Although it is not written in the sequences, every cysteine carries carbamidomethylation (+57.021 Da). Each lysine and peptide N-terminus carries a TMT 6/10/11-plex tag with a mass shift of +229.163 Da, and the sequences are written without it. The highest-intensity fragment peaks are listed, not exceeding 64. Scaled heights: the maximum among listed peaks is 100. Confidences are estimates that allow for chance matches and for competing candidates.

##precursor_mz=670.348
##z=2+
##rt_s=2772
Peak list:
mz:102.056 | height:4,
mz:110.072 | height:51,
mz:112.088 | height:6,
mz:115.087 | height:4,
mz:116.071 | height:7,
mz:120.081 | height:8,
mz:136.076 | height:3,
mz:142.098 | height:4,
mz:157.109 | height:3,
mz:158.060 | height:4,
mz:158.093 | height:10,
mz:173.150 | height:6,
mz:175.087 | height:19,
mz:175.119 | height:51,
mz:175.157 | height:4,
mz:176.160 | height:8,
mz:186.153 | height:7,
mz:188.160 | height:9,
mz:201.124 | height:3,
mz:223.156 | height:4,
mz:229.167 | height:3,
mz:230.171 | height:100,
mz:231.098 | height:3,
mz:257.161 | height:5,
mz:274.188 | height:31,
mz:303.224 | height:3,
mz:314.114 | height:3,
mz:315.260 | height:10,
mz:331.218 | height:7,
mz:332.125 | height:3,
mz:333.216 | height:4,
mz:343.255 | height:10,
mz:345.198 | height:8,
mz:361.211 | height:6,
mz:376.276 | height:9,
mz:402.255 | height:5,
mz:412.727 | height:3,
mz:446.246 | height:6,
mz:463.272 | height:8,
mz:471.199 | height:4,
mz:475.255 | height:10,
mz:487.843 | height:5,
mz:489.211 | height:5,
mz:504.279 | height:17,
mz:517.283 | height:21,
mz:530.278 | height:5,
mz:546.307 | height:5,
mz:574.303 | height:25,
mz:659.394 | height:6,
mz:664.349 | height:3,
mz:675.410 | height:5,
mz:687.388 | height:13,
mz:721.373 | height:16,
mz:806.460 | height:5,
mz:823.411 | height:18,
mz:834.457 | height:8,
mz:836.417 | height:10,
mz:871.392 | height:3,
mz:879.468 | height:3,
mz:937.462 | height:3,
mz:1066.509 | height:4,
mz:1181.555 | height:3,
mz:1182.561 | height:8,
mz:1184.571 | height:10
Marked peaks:
175.119 → y1
823.411 → y6
331.218 → b1
402.255 → b2
517.283 → b3
664.349 → b4
721.373 → b5
834.457 → b6
157.109 → y1-H2O
158.093 → y1-NH3
489.211 → y3-NH3
303.224 → a1
806.460 → a6
102.056 → Imm-E
112.088 → Imm-R-NH3
120.081 → Imm-F
230.171 → cleaved tag
Top hit: TADFGIW(ox)ER
Conf.: fair, 75%
Alternative assignments: none in contention

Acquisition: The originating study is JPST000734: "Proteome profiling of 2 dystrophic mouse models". Sample: Mus musculus. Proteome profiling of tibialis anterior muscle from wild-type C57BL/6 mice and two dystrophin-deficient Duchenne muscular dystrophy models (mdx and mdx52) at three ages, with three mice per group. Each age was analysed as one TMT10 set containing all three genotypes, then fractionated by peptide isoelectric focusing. Recorded for this sample: strain: C57BL/6 background; material: tibialis anterior muscle; health: mixed: healthy and Duchenne muscular dystrophy models; time: 16 weeks of age; multiplexed genotypes: wild type, mdx, mdx52 (3 mice each); fraction: IEF fraction 39. The digestion used trypsin. Spectra were acquired by HCD fragmentation; the instrument was Q Exactive.